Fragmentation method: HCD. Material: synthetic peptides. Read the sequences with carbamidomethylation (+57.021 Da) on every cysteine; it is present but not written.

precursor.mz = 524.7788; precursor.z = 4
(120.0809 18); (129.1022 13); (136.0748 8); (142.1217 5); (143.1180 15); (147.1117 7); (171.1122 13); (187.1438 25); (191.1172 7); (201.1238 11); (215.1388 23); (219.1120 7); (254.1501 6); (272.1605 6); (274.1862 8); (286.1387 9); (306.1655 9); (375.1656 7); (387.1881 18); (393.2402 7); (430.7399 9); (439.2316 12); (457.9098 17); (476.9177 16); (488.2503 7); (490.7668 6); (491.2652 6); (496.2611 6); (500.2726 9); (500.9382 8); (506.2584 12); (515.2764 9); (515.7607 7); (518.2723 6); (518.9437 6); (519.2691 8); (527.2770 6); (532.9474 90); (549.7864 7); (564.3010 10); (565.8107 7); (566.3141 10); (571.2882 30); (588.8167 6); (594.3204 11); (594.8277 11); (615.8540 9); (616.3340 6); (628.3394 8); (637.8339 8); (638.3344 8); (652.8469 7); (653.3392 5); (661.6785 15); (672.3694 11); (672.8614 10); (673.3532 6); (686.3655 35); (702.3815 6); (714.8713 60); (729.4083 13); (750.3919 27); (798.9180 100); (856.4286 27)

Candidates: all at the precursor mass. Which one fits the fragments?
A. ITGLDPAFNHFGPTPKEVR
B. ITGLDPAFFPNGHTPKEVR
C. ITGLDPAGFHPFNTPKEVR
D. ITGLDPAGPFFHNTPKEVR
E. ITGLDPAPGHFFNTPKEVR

D

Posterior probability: 99%
Ion assignments:
mz,ion
798.9180,y14^2
532.9474,y14^3
714.8713,y12^2
686.3655,y11^2
571.2882,y15^3
856.4286,y15^2
750.3919,y13^2
187.1438,a2
215.1388,b2
387.1881,int(TGLD)
120.0809,imm. F
457.9098,y11^3
476.9177,y12^3
661.6785,y18^3
143.1180,int(GL-CO)
171.1122,int(GL)
564.3010,y9^2
500.2726,b5
286.1387,int(GLD)
638.3344,y10^2 iso1
637.8339,y10^2
274.1862,y2
272.1605,b3
491.2652,y8^2 iso1
490.7668,y8^2
254.1501,b3-H2O